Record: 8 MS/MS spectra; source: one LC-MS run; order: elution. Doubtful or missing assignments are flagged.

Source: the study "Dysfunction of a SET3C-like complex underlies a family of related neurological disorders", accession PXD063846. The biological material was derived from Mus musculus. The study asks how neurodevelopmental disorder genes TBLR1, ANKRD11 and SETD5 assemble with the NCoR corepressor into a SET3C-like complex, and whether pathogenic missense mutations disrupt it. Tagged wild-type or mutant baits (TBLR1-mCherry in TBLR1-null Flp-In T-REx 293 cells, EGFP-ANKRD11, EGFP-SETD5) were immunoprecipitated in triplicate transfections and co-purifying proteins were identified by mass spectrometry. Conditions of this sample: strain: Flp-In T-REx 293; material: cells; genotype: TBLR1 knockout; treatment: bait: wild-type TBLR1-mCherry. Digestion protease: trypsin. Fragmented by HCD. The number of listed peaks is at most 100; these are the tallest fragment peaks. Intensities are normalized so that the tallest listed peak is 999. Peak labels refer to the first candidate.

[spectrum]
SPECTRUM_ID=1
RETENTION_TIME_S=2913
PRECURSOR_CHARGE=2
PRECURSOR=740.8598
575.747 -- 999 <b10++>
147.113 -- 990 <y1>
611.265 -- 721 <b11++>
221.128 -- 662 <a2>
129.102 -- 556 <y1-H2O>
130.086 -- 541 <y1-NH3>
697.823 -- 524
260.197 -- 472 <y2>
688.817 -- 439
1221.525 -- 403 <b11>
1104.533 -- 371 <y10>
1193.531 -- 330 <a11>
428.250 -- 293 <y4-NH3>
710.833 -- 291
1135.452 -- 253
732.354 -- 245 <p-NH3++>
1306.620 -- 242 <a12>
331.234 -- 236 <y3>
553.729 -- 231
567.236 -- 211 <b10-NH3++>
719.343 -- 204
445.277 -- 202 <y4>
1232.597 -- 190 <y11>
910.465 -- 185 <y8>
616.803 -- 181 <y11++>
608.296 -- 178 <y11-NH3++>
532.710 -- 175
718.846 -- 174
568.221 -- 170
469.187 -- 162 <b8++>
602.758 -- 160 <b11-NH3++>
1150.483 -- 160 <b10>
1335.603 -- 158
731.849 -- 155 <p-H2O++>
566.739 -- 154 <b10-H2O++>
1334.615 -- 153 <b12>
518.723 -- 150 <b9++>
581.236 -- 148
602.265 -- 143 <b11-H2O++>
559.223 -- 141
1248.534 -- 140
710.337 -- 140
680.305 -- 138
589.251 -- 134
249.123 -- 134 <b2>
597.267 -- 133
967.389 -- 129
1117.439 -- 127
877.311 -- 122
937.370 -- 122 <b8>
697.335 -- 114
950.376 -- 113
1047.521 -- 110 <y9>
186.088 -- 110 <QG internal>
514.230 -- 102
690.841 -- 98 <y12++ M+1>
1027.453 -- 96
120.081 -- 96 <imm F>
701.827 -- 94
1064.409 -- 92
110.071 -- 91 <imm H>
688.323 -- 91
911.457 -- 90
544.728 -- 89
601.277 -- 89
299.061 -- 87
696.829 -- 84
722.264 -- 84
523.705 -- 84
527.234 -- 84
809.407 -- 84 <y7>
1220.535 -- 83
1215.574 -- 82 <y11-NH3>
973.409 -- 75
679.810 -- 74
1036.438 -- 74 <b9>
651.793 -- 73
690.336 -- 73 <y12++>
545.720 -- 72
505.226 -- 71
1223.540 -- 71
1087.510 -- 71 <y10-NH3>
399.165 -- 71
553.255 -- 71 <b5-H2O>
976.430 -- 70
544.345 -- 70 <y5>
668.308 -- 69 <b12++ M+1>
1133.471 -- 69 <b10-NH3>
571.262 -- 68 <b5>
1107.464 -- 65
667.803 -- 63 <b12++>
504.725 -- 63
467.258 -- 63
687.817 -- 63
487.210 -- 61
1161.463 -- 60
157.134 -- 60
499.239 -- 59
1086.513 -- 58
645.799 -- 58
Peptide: TFQGHTNEVNAIK plus a sodium ion in place of a proton (+21.982 Da), site not determined (90%)

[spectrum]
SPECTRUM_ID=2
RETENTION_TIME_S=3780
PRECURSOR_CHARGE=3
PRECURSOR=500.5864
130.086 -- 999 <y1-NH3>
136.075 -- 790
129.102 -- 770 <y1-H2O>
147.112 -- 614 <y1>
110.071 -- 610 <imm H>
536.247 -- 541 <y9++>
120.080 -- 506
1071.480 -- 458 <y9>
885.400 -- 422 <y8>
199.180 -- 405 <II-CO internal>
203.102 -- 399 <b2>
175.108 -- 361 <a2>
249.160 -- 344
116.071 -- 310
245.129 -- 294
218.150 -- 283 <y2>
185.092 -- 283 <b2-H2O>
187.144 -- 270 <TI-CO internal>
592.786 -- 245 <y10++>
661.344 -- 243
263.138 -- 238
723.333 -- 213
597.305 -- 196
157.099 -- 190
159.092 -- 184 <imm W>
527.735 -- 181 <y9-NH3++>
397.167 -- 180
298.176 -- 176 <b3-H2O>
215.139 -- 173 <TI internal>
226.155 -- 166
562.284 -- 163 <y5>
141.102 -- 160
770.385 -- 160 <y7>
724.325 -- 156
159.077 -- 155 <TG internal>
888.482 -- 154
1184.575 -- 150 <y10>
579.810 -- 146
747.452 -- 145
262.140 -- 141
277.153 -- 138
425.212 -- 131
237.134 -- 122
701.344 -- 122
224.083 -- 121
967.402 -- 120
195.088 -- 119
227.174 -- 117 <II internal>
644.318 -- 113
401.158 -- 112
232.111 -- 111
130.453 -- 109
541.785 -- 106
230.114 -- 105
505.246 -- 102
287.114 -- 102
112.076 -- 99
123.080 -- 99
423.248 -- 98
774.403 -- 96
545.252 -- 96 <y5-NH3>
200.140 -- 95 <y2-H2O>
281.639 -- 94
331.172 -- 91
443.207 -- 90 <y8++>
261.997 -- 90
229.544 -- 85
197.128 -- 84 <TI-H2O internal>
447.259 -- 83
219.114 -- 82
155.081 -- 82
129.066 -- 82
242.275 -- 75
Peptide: TTIIWDAHTGE[Carbamidomethyl]AK (70%) / none of these (30%)

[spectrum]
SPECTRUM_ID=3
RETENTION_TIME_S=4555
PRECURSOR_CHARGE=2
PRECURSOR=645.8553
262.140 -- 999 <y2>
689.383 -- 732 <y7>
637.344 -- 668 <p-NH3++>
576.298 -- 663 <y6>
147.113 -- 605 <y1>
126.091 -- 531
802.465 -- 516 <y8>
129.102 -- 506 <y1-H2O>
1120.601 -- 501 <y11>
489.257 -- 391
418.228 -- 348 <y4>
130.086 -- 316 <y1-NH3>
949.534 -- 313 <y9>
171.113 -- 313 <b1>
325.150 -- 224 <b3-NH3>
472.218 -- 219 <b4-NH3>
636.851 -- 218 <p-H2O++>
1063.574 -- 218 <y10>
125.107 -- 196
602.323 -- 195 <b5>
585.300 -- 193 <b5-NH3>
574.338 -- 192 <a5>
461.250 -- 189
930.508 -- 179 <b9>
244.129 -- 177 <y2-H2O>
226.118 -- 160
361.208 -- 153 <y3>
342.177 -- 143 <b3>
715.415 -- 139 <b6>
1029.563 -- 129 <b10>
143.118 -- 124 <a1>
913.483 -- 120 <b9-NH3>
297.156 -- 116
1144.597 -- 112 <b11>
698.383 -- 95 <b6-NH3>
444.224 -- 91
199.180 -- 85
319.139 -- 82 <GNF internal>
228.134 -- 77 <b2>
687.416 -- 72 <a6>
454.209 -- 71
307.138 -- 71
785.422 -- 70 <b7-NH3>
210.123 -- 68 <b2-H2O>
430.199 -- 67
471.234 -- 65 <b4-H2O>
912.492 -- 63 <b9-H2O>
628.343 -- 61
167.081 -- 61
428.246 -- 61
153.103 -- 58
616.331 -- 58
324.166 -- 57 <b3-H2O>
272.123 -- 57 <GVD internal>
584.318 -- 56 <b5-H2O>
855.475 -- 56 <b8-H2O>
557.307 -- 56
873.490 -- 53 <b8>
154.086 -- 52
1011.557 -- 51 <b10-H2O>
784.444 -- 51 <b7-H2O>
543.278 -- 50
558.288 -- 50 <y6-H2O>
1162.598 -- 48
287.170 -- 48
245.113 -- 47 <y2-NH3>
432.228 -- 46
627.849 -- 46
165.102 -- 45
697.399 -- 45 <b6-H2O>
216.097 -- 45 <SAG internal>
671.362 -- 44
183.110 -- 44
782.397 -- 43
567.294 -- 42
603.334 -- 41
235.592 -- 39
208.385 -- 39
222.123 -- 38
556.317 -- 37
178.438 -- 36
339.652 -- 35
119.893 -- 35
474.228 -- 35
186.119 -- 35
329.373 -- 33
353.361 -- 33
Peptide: [Acetyl]-KGNFILSAGVDK (90%)
Calculated monoisotopic mass: 1289.6980 Da | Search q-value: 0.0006

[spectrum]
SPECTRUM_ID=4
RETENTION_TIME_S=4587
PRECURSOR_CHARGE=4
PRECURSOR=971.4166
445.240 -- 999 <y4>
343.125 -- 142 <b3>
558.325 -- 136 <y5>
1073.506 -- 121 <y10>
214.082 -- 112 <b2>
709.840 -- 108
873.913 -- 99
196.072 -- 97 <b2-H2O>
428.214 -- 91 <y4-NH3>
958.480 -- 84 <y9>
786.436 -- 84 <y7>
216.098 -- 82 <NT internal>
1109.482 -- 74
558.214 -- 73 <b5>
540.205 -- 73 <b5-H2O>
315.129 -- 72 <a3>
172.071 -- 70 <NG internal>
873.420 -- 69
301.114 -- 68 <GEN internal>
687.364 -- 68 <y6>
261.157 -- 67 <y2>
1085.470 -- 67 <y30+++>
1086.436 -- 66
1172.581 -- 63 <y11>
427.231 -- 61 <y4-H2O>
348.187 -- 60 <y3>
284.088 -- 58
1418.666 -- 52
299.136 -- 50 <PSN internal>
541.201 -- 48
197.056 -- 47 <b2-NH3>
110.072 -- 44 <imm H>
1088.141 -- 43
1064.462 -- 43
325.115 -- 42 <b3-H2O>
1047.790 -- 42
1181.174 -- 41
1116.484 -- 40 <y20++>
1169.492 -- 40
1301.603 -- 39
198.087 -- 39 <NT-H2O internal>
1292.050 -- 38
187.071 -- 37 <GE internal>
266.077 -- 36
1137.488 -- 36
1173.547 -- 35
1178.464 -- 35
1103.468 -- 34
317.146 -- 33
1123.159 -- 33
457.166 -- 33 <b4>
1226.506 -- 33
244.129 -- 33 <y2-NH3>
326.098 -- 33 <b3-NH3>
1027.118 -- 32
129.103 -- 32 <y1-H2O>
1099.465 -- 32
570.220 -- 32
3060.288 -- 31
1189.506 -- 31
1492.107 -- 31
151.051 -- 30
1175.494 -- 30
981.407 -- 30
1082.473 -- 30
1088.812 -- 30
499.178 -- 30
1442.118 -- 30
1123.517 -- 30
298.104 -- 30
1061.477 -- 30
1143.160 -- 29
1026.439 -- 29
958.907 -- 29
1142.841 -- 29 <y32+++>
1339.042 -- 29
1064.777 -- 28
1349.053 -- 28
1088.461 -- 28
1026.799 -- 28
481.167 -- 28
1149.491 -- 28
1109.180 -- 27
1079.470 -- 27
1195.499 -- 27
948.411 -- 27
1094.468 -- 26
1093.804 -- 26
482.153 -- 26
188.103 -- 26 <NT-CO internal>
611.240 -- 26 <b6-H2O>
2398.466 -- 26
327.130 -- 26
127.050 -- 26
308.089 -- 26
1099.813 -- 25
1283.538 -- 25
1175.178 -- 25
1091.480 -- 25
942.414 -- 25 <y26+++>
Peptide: [Acetyl]-NGENTANGEENGAHTIANNHTDM[Oxidation]MEVDGDVEIPSNK (20%) / [Acetyl]-NGENTANGEENGAHTIANNHTDMM[Oxidation]EVDGDVEIPSNK (15%) / none of these (65%)
The peaks do not settle the modification site.

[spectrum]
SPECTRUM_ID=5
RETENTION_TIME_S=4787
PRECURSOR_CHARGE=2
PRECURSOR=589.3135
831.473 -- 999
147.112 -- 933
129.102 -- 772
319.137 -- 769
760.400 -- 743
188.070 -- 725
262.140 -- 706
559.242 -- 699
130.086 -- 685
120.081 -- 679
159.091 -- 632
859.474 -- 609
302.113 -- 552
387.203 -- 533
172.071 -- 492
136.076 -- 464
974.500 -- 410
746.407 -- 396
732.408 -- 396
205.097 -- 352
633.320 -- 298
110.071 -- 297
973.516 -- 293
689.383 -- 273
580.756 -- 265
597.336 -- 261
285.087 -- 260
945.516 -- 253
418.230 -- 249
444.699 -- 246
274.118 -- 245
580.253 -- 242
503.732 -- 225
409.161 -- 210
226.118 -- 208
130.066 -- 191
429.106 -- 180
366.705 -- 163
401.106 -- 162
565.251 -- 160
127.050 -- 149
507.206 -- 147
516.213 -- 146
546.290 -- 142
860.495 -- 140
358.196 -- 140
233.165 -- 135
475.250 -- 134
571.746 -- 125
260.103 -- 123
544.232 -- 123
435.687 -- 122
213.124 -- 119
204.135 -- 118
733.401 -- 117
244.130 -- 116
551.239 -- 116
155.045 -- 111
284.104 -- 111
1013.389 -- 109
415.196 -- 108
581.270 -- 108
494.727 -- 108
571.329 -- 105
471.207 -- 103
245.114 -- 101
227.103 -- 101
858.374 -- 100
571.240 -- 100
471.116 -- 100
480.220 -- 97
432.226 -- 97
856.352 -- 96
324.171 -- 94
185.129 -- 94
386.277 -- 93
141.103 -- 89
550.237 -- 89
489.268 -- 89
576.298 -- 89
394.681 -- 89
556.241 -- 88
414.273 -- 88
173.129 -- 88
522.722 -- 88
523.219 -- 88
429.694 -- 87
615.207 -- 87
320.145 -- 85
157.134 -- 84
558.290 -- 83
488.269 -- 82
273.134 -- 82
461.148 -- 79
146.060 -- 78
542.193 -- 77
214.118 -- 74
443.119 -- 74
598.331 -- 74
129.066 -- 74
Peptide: unassigned

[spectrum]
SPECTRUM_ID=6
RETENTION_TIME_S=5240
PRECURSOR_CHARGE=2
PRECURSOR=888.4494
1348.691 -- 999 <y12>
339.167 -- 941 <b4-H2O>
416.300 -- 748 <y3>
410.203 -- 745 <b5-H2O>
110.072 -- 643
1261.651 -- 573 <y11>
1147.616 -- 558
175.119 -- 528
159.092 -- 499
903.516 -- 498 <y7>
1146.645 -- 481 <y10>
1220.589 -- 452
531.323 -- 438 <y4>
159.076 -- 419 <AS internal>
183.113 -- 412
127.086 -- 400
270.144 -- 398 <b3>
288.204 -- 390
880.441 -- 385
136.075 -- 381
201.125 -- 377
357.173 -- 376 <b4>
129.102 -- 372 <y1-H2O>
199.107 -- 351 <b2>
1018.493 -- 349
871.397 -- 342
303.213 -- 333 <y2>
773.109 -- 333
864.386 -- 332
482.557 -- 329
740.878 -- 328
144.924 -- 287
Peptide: [Acetyl]-VGASASDGSVC[Carbamidomethyl]VLDLRK (90%)
Calculated monoisotopic mass: 1774.8883 Da | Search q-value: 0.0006

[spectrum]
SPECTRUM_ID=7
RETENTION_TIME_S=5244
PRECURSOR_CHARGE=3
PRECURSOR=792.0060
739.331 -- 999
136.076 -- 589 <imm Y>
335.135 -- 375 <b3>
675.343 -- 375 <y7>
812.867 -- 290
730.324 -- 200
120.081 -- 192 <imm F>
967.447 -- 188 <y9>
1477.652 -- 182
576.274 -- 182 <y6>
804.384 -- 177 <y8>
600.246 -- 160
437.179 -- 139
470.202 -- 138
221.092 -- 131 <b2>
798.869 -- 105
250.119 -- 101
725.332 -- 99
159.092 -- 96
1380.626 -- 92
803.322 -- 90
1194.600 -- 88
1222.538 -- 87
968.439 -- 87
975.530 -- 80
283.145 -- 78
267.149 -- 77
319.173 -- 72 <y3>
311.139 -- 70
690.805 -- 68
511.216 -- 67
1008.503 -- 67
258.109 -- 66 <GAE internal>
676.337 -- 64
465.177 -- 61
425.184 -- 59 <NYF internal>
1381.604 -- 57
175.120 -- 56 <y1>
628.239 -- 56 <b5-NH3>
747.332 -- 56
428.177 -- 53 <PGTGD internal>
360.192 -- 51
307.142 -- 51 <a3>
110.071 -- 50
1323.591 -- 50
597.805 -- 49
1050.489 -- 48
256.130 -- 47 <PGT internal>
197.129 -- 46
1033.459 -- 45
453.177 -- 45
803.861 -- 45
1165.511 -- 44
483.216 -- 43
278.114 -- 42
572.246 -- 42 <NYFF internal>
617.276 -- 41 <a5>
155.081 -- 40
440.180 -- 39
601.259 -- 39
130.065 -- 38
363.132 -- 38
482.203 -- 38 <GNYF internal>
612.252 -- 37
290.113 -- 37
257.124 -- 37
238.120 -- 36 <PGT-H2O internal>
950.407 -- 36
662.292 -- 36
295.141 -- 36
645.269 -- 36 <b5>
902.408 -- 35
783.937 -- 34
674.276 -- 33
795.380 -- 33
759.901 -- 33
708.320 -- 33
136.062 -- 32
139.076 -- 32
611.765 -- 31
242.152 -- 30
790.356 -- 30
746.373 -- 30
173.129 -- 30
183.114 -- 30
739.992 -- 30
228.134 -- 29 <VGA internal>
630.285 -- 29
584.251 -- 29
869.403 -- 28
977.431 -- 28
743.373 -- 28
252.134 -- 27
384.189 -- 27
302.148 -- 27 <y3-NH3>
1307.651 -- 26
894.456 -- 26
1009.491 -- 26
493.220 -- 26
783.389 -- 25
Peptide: YGNYFFPGTGDM[Carbamidomethyl]YEVGAESGR (20%) / YGNYFFPGTGD[Carbamidomethyl]MYEVGAESGR (10%) / none of these (70%)
The peaks do not settle the modification site.

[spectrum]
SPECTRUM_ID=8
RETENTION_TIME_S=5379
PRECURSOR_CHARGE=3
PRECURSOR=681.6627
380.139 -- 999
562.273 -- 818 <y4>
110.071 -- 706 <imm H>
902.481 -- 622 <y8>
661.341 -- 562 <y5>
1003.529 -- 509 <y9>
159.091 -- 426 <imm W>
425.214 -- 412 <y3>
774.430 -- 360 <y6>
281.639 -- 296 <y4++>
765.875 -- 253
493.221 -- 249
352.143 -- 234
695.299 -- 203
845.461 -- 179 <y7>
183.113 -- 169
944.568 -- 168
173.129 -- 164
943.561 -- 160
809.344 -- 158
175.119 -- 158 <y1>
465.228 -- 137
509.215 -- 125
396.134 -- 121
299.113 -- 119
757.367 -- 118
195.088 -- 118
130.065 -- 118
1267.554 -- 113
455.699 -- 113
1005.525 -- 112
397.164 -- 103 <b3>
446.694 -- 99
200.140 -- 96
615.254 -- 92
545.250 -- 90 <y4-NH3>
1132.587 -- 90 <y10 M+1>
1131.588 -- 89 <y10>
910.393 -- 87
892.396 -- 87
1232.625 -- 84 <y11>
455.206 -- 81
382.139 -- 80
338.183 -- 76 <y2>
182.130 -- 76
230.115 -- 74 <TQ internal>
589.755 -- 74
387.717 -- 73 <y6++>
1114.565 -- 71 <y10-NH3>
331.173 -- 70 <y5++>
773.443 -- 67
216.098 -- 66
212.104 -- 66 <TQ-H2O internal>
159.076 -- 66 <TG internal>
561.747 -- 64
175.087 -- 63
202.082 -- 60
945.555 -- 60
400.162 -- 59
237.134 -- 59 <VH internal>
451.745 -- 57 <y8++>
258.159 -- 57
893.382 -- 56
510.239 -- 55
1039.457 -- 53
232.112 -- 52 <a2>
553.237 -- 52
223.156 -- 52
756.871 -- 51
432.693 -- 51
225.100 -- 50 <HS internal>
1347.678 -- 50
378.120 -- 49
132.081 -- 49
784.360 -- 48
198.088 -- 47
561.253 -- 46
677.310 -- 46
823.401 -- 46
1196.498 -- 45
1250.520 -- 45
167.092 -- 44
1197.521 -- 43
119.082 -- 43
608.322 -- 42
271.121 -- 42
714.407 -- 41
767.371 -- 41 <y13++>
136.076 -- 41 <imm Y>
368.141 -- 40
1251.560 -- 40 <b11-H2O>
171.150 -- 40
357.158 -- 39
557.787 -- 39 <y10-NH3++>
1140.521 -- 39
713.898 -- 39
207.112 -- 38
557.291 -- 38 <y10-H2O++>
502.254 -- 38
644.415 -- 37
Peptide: C[Carbamidomethyl]VHIWN[Deamidated]TQTGALVHSYR (80%) / none of these (20%)